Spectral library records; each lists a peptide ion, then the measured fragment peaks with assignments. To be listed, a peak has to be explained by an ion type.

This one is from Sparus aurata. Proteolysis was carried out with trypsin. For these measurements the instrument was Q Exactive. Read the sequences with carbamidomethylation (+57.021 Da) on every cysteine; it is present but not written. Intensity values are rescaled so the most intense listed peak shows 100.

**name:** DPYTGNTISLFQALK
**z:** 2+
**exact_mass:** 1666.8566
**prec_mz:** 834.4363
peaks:
120.081 Th, 17 <imm(F)>
129.102 Th, 15 <y1-H2O>
136.075 Th, 100 <imm(Y)>
185.092 Th, 24 <a2>
213.087 Th, 42 <b2>
260.196 Th, 20 <y2>
331.234 Th, 15 <y3>
358.139 Th, 17 <b3-H2O>
376.149 Th, 21 <b3>
459.292 Th, 20 <y4>
606.360 Th, 25 <y5>
806.473 Th, 30 <y7>
919.559 Th, 18 <y8>
1020.614 Th, 19 <y9>
1191.670 Th, 42 <y11>
1292.720 Th, 38 <y12>
ID confidence: 0.99

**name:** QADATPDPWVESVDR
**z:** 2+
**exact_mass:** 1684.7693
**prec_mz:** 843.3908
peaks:
155.081 Th, 11 <AT-H2O internal>
159.076 Th, 4 <AD-CO internal>
172.107 Th, 9 <a2>
173.092 Th, 3 <AT internal>
175.118 Th, 21 <y1>
182.092 Th, 4 <b2-H2O>
183.075 Th, 6 <b2-NH3>
187.071 Th, 4 <AD internal>
200.102 Th, 12 <b2>
201.123 Th, 5 <VE-CO internal>
229.117 Th, 6 <VE internal>
258.107 Th, 3 <ADA internal>
270.107 Th, 7 <DAT-H2O internal>
284.138 Th, 4 <PW internal>
288.119 Th, 5 <DAT internal>
290.144 Th, 3 <y2>
297.118 Th, 11 <b3-H2O>
298.102 Th, 19 <b3-NH3>
315.128 Th, 11 <b3>
359.154 Th, 4 <ADAT internal>
368.155 Th, 10 <b4-H2O>
369.139 Th, 11 <b4-NH3>
386.165 Th, 5 <b4>
469.202 Th, 10 <b5-H2O>
470.186 Th, 12 <b5-NH3>
476.245 Th, 8 <y4>
487.213 Th, 4 <b5>
494.248 Th, 9 <y8 2+>
600.287 Th, 4 <y10 2+>
605.289 Th, 11 <y5>
681.282 Th, 7 <b7-H2O>
704.354 Th, 10 <y6>
834.385 Th, 11 <prec-H2O 2+>
987.484 Th, 100 <y8>
1199.564 Th, 71 <y10>
1300.612 Th, 9 <y11>
1486.669 Th, 6 <y13>
1487.678 Th, 8 <y13 isotope>
ID confidence: 0.99

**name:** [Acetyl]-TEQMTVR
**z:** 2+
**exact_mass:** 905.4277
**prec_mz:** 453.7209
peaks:
72.081 Th, 73 <imm(V)>
74.060 Th, 85 <imm(T)>
84.044 Th, 52 <imm(E-H2O)>
101.071 Th, 21 <imm(Q)>
102.055 Th, 100 <imm(E)>
104.052 Th, 19 <imm(M)>
116.070 Th, 34 <a1>
144.064 Th, 30 <b1>
158.091 Th, 6 <y1-NH3>
175.118 Th, 63 <y1>
255.096 Th, 26 <b2-H2O>
257.159 Th, 6 <y2-NH3>
274.185 Th, 29 <y2>
308.663 Th, 15 <y5-H2O 2+>
357.222 Th, 4 <y3-H2O>
358.206 Th, 4 <y3-NH3>
375.232 Th, 56 <y3>
488.261 Th, 4 <y4-H2O>
506.272 Th, 62 <y4>
616.319 Th, 4 <y5-H2O>
617.303 Th, 15 <y5-NH3>
634.329 Th, 38 <y5>
745.360 Th, 7 <y6-H2O>
746.350 Th, 4 <y6-NH3>
763.370 Th, 20 <y6>
ID confidence: 0.99

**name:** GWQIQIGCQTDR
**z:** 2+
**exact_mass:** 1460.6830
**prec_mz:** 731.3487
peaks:
101.071 Th, 47 <imm(Q)>
175.119 Th, 42 <y1>
214.154 Th, 20 <QI-CO internal>
242.150 Th, 22 <QI internal>
244.107 Th, 54 <b2>
372.166 Th, 54 <b3>
736.300 Th, 100 <y6>
849.383 Th, 46 <y7>
977.440 Th, 63 <y8>
1090.524 Th, 24 <y9>
ID confidence: 0.99